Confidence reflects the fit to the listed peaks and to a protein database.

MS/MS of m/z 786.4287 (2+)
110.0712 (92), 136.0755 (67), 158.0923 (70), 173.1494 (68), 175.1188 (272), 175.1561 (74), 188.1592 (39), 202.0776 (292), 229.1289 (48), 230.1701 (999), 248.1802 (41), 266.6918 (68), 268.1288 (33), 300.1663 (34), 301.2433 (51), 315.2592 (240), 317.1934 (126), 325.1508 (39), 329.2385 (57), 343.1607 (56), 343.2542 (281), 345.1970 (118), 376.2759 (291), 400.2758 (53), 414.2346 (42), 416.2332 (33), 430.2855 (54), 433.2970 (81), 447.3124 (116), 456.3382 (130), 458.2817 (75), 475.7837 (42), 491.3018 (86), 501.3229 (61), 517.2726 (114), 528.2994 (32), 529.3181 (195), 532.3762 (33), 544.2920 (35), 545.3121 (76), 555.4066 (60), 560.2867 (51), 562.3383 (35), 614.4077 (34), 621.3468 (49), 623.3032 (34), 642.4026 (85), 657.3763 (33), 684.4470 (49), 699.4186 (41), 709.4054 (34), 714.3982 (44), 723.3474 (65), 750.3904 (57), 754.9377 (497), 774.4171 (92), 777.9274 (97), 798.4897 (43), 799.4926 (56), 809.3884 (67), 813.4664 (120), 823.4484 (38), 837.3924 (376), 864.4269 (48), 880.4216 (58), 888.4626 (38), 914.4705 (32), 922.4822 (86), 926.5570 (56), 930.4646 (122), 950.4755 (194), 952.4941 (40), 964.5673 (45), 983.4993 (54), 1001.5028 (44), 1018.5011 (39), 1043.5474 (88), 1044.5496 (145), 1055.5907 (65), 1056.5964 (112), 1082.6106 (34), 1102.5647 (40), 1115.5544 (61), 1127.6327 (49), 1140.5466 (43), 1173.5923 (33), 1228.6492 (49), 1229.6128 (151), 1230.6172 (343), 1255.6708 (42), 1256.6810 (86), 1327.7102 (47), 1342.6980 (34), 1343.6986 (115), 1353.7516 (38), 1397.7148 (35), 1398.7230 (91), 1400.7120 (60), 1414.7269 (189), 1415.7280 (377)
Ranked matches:
#1 (+229.16)-IGEIGGGLEAEAAR - fairly confident, 90%
Mods: a TMT 6/10/11-plex tag on the N-terminus | Intensity explained: 34% | Bonds covered: 10 of 13 | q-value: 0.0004 | Specificity: one end was not made by the enzyme
Interpreted peaks: 230.1701 [intact tag] | 343.2542 [b1] | 175.1188 [y1] | 315.2592 [a1] | 529.3181 [b3] | 1229.6128 [y13] | 317.1934 [y3] | 930.4646 [y10] | 813.4664 [b7] | 517.2726 [y5] | 1043.5474 [y11] | 642.4026 [b4] | 158.0923 [y1-NH3] | 1055.5907 [b9] | 501.3229 [a3] | 343.1607 [int. AEAA] | 926.5570 [b8] | 400.2758 [b2] | 229.1289 [y2-NH3] | 1255.6708 [b11] | 699.4186 [b5] | 614.4077 [a4] | 300.1663 [y3-NH3]

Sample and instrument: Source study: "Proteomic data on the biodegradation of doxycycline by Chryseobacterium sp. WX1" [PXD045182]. Source species: Chryseobacterium sp. P567. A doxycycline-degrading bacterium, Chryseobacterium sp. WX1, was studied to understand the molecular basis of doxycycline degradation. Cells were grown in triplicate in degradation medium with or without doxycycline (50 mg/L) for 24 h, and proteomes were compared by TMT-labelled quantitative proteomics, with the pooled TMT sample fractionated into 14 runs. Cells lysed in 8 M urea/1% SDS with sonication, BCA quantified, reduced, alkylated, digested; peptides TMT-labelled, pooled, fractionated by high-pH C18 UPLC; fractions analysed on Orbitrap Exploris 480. Recorded for this sample: strain: WX1; material: cells; time: 24 h; medium: doxycycline degradation medium. Digestion was done with trypsin. Precursors were fragmented using HCD; instrument: Orbitrap Exploris 480.